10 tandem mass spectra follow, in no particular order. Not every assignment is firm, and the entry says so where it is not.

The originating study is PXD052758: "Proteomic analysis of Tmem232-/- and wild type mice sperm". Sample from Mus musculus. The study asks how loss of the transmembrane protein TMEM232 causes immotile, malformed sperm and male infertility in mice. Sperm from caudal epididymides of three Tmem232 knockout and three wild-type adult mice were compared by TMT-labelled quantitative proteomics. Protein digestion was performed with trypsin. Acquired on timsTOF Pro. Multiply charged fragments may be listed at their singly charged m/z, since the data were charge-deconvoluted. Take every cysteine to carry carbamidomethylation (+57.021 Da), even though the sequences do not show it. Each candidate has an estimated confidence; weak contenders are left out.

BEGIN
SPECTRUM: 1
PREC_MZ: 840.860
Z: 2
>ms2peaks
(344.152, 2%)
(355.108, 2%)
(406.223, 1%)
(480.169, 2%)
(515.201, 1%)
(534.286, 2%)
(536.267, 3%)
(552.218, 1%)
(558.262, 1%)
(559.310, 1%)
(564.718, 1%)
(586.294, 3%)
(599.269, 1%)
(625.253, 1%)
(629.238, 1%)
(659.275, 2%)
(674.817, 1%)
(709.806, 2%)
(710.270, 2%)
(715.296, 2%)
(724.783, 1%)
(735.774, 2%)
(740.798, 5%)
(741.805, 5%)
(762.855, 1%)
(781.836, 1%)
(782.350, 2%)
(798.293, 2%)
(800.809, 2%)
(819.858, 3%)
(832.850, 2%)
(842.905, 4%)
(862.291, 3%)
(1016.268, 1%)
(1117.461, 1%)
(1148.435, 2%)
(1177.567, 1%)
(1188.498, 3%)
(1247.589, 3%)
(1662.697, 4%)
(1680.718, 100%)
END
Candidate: TVYEADTSEEQTTGK with a sodium ion in place of a proton (+21.982 Da) (unlocalised)
Posterior probability: 40%
Assignments:
y4+	406.223
y5+	534.286
y12++	659.275
y13++	740.798
y10+	1117.461
y11+	1188.498
parent+	1680.718

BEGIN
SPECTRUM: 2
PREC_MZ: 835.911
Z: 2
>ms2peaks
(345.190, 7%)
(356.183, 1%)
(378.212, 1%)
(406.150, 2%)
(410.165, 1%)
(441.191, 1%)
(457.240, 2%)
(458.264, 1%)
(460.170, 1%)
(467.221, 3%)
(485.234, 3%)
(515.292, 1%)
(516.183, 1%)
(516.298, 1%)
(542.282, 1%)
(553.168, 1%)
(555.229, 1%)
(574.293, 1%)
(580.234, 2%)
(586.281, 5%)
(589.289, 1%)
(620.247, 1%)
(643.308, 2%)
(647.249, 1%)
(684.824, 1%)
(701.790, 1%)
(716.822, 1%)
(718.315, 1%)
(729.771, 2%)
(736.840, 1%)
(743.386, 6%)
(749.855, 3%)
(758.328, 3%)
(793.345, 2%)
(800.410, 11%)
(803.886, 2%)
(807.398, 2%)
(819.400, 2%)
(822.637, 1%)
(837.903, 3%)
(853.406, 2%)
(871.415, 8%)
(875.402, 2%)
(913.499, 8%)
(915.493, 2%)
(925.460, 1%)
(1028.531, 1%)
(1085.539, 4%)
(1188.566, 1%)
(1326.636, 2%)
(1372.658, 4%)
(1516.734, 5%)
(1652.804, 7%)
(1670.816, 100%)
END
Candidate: GP[+15.9949]KGETGDIGPMGLP[+15.9949]GR
Posterior probability: 65%
Assignments:
y3+	345.190
a5+	457.240
y4+	458.264
b5-H2O+	467.221
b5+	485.234
y5+	515.292
b6+	586.281
b7+	643.308
y7+	743.386
b8+	758.328
y8+	800.410
y16++	807.398
b9-H2O+	853.406
b9+	871.415
y9+	913.499
y10+	1028.531
y11+	1085.539
b14+	1326.636
y14+	1372.658
parent+	1670.816

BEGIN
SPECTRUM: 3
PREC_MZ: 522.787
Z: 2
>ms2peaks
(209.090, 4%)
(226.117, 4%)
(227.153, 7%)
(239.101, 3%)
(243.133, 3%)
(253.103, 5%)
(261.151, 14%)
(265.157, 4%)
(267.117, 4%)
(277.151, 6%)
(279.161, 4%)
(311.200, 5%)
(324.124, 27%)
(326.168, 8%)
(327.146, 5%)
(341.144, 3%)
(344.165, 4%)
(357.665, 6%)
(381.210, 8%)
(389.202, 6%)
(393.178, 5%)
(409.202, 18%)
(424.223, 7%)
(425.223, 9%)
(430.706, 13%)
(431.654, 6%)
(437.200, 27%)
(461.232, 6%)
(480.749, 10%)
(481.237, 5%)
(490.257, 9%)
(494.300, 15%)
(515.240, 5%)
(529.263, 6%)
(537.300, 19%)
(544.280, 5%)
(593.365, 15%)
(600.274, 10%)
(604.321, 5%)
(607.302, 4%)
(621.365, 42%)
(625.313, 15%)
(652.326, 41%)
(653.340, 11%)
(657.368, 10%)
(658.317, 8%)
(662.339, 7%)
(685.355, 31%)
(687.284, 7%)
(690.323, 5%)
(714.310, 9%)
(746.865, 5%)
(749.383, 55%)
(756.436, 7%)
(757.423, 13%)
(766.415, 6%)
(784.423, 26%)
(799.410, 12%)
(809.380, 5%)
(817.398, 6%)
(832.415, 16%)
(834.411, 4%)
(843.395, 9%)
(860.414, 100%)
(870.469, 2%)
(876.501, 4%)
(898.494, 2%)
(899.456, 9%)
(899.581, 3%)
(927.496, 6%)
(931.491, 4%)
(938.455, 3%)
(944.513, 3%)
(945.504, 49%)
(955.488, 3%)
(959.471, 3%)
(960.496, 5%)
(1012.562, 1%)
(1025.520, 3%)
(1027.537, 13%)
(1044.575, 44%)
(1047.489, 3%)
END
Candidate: VLT[-18.0106]PDLYNK
Posterior probability: 90%
PTMs: dehydration on T3
Assignments:
y2+	261.151
y3+	424.223
b5-H2O+	490.257
y4+	537.300
a6+	593.365
b6+	621.365
y5+	652.326
y6+	749.383
b7-H2O+	766.415
b7+	784.423
y7+	832.415
y8-H2O+	927.496
y8+	945.504
parent+	1044.575

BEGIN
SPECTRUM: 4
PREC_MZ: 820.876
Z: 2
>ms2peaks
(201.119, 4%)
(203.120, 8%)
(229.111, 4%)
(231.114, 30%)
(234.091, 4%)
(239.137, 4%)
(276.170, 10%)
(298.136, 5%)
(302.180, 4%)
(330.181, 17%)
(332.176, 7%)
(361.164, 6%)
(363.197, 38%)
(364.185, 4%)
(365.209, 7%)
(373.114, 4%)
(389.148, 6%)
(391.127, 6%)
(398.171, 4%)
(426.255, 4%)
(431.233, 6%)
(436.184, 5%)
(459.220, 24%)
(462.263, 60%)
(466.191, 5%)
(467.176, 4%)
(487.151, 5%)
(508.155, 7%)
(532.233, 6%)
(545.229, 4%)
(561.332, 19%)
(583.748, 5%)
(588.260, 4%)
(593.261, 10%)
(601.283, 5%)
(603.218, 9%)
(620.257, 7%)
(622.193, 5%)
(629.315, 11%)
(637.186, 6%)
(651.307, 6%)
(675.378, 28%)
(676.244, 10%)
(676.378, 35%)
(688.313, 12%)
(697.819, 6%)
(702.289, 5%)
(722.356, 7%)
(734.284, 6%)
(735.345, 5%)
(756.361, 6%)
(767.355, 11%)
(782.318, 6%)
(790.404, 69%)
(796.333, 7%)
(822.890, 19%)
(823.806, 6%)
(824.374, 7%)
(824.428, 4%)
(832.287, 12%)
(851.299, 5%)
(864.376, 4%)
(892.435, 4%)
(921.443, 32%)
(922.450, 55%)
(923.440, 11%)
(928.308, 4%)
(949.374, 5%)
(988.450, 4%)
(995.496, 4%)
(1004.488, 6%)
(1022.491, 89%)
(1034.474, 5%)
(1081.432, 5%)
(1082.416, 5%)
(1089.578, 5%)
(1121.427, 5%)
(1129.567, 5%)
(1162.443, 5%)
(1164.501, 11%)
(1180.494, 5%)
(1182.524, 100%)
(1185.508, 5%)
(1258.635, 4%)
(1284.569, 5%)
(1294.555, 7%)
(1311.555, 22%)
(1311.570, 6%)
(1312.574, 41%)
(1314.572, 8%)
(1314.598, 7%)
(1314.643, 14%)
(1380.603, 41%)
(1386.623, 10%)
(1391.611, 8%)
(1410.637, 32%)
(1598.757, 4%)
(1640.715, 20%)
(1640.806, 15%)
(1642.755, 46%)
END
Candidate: MVVECTMN[+0.9840]NVVSTR
Posterior probability: 98%
PTMs: deamidation on N8
Assignments:
a2+	203.120
b2+	231.114
y2+	276.170
b3+	330.181
y3+	363.197
int ECT-H2O	373.114
int VEC	389.148
int ECT	391.127
a4+	431.233
b4+	459.220
y4+	462.263
int CTMN[+0.9840]	508.155
y5+	561.332
y6+	675.378
b6-H2O+	702.289
y7+	790.404
y8+	921.443
y9-H2O+	1004.488
y9+	1022.491
b10-NH3+	1162.443
y10-H2O+	1164.501
y10+	1182.524
y11-NH3+	1294.555
y11+	1311.570
y12+	1410.637

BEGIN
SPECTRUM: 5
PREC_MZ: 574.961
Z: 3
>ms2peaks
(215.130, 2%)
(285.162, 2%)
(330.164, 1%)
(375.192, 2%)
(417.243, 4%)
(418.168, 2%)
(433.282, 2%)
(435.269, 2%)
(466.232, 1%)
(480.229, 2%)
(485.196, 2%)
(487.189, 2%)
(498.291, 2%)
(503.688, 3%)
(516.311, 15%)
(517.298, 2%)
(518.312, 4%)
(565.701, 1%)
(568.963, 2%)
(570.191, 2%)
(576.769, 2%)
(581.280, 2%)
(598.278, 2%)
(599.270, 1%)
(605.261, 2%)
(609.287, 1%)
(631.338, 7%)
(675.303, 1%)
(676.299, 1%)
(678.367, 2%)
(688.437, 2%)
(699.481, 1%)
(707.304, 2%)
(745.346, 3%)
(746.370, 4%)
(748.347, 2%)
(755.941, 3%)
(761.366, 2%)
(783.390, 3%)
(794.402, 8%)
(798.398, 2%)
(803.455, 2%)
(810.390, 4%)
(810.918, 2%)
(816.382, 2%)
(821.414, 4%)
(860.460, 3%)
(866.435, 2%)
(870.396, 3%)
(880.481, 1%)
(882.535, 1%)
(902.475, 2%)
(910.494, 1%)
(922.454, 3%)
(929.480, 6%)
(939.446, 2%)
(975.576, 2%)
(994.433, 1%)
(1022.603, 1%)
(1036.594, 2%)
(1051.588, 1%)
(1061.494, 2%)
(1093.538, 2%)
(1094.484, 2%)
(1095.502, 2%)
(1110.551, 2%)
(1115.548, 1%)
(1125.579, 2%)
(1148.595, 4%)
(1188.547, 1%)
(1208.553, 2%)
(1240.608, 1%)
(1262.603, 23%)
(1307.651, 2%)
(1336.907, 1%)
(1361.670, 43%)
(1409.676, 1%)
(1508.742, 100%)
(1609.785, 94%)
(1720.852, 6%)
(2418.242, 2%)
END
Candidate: ITFVDFIAYDVLER with a sodium ion in place of a proton (+21.982 Da) (unlocalised)
Posterior probability: 90%
Assignments:
y3+	417.243
int TFVD[+21.9819]	485.196
y4+	516.311
parent-H2O+++	568.963
b5+	598.278
y5+	631.338
b6+	745.346
y12-NH3++	746.370
y6+	794.402
b8+	929.480
y9+	1125.579
y10+	1262.603
y11+	1361.670
y12+	1508.742
y13+	1609.785

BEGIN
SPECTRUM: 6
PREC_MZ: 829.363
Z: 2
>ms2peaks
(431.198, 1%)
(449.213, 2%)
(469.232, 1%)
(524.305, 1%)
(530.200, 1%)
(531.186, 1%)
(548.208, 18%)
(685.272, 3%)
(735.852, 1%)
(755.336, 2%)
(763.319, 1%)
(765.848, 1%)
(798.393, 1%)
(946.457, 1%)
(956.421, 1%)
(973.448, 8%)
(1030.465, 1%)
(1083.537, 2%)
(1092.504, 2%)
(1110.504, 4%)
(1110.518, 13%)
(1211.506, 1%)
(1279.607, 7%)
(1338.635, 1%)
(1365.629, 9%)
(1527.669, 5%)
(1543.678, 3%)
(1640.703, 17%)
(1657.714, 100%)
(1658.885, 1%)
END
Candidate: EYRPCGPLHPASCN
Posterior probability: 90%
PTMs: only the fixed ones
Assignments:
b3-H2O+	431.198
b3+	449.213
y5-H2O+	530.200
y5-NH3+	531.186
y5+	548.208
y6+	685.272
b6+	763.319
b8-NH3+	956.421
b8+	973.448
b9-H2O+	1092.504
b9+	1110.518
b12+	1365.629
parent+	1657.714

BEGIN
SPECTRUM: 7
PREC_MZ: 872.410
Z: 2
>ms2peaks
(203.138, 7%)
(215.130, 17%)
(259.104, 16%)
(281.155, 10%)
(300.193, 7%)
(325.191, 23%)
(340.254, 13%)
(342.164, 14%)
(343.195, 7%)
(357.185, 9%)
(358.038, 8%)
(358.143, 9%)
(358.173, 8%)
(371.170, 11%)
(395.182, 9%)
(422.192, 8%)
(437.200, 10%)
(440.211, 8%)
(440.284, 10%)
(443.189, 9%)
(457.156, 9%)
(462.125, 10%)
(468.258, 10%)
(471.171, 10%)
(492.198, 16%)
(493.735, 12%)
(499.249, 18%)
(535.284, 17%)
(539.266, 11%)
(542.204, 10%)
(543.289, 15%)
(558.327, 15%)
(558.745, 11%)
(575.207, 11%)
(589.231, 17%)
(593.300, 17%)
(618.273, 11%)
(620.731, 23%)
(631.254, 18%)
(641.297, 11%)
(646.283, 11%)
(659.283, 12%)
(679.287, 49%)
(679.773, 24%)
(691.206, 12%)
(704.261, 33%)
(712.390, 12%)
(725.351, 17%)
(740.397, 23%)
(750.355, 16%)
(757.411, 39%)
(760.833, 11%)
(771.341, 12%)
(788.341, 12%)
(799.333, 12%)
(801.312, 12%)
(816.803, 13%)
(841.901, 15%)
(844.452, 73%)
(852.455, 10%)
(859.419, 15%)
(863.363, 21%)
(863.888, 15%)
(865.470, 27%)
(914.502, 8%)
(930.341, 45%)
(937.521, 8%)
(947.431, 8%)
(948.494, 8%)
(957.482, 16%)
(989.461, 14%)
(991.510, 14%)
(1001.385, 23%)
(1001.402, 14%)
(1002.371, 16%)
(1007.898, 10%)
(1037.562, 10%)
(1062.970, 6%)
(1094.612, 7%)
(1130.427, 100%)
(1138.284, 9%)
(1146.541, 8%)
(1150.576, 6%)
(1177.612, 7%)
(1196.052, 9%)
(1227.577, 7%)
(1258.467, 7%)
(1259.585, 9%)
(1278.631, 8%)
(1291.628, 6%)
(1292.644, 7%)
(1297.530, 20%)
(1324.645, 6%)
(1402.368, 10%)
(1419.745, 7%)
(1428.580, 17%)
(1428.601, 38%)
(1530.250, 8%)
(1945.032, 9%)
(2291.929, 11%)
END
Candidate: ELACDDPEAEQVALLA
Posterior probability: 99%
PTMs: only the fixed ones
Assignments:
y2+	203.138
b5+	589.231
b6+	704.261
b7+	801.312
parent-NH3++	863.888
b8+	930.341
b9+	1001.385
b10+	1130.427
b11+	1258.467
b13+	1428.601

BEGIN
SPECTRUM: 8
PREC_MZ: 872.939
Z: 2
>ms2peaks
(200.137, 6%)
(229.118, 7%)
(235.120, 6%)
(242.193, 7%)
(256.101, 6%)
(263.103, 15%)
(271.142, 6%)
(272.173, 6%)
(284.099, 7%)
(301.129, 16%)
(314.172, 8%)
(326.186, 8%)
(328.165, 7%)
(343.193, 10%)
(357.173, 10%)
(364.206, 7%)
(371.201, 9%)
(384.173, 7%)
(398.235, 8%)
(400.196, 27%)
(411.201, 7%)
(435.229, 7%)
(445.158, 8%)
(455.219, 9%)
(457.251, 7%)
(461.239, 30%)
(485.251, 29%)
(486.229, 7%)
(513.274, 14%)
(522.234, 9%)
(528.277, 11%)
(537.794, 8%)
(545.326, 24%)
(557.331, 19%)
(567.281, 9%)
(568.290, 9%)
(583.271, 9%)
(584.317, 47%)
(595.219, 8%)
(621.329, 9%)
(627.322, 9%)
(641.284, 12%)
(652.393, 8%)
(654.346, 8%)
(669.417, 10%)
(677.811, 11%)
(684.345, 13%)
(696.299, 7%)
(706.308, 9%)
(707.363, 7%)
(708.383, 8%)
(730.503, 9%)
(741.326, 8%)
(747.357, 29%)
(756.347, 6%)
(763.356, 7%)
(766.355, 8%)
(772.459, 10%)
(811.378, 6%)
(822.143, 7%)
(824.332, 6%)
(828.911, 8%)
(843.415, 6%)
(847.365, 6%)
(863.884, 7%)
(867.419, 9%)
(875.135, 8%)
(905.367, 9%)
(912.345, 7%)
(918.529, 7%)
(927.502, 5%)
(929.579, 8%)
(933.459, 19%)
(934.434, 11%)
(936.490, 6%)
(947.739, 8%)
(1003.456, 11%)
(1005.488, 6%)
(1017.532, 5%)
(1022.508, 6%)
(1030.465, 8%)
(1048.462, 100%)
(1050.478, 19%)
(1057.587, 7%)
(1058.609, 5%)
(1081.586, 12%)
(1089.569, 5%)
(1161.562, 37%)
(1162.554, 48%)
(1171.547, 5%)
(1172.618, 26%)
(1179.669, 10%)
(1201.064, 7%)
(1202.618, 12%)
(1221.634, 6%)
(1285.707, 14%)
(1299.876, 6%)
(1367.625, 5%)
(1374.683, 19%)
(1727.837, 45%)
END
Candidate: AIWNVIN[+0.9840]WENVTER
Posterior probability: 45%
Other possibilities: AIWNVINWEN[+0.9840]VTER [10%]
Positional isomers that this scan does not fully resolve.
Assignments, taking the likeliest candidate:
b3+	371.201
int WNV	400.196
a4+	457.251
b4+	485.251
b5+	584.317
y6+	747.357
y13-NH3++	828.911
y7+	933.459
y8-H2O+	1030.465
y8+	1048.462
y9+	1161.562
y11+	1374.683

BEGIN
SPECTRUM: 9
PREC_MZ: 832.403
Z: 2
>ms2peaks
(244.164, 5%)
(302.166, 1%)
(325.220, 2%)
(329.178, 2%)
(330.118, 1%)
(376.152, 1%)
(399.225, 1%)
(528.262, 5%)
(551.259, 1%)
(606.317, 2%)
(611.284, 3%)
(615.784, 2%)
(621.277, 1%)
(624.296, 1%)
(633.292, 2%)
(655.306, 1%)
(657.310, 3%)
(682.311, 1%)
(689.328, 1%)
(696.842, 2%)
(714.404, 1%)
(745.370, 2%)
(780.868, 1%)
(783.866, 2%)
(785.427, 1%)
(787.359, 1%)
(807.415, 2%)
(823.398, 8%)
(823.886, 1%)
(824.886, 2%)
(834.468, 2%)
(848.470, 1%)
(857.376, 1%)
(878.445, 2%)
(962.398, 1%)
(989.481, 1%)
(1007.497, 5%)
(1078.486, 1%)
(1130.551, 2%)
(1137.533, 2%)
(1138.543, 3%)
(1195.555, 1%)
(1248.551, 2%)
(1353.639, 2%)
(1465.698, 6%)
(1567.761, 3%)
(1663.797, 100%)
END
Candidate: PTLSEEEAKQCFPK
Posterior probability: 99%
PTMs: only the fixed ones
Assignments:
y2+	244.164
int EAK	329.178
b4+	399.225
b5+	528.262
y4+	551.259
y10-H2O++	624.296
y10++	633.292
b6+	657.310
y13++	783.866
y6+	807.415
parent-H2O++	823.398
parent-NH3++	823.886
b8+	857.376
y7+	878.445
y8-H2O+	989.481
y8+	1007.497
y10-NH3+	1248.551
y12+	1465.698
parent+	1663.797

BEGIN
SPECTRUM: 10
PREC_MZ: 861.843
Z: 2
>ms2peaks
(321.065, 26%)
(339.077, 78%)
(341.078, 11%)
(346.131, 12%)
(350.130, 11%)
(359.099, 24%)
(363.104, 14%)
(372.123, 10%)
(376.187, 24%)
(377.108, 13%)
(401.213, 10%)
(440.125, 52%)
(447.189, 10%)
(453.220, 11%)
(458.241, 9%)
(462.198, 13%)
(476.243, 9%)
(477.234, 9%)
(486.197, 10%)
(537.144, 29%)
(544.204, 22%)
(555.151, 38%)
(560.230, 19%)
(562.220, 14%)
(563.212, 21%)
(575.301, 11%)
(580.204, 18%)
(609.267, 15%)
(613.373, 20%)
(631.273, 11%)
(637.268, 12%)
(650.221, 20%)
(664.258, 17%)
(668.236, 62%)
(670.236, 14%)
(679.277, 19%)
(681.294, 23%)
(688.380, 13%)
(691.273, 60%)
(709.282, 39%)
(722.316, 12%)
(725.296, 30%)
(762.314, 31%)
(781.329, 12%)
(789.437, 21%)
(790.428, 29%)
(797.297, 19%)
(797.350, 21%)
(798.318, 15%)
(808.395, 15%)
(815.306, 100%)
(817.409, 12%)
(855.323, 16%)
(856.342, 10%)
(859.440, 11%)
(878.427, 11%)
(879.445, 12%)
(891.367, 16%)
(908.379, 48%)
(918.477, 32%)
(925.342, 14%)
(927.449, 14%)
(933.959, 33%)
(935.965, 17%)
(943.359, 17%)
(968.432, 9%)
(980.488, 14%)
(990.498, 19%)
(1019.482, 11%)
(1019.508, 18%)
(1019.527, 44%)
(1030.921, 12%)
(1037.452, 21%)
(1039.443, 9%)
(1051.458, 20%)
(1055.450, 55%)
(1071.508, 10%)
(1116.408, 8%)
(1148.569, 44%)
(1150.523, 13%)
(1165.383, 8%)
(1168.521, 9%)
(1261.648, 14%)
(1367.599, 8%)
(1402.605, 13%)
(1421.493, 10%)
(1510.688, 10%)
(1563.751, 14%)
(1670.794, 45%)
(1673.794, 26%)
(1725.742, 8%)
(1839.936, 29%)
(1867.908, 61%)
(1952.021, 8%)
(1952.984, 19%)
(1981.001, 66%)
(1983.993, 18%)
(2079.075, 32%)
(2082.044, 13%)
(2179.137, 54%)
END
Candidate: TVMDDFAQFLDTCC
Posterior probability: 99%
PTMs: only the fixed ones
Assignments:
y2-H2O+	321.065
y2+	339.077
int FLD	376.187
y3+	440.125
b4+	447.189
int DFAQ	462.198
int FLDT	477.234
y4-H2O+	537.144
b5-H2O+	544.204
y4+	555.151
b5+	562.220
y5-H2O+	650.221
y5+	668.236
a6+	681.294
b6-H2O+	691.273
b6+	709.282
b7-H2O+	762.314
y6-H2O+	797.297
y6+	815.306
b8+	908.379
y7-H2O+	925.342
y7+	943.359
b9-H2O+	1037.452
b9+	1055.450
b10-H2O+	1150.523
b10+	1168.521